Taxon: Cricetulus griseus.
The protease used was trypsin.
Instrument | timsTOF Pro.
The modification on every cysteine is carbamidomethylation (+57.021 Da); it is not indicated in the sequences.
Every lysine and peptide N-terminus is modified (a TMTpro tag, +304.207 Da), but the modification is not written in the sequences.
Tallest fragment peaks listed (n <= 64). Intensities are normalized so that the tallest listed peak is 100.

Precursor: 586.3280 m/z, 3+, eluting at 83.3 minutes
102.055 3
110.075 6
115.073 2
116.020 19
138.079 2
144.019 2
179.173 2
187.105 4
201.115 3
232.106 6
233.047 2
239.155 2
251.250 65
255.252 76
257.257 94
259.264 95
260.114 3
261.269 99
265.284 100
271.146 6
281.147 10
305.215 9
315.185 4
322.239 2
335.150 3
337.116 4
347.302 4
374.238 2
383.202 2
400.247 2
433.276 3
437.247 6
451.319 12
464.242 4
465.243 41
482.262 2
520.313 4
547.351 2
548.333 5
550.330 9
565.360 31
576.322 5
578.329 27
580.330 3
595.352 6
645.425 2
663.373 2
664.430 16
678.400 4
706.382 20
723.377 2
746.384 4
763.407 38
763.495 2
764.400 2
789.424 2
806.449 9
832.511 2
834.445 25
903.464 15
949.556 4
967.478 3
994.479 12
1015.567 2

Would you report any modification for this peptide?
No.

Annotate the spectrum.
* 305.215 = cleaved tag
* 437.247 = a1
* 451.319 = y1
* 465.243 = b1
* 547.351 = y2-H2O
* 548.333 = y2-NH3
* 550.330 = a2
* 565.360 = y2
* 578.329 = b2
* 580.330 = p-H2O+++
* 664.430 = y3
* 678.400 = a3
* 706.382 = b3
* 746.384 = b4-NH3
* 763.407 = b4
* 763.495 = y4
* 806.449 = a5
* 834.445 = b5
* 994.479 = b6

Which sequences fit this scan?
CLQGACVVNK, probability 99%

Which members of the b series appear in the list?
b1, b2, b3, b4, b5 and b6.

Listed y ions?
y1, y2, y3 and y4.

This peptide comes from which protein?
Prolow-density lipoprotein receptor-related protein 1 (Lrp1, A0A8C2LX46), residues 4347 to 4356; number of other genes with the same peptide: 2.

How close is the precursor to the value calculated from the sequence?
0.0 ppm, based on a calculated m/z of 586.3280.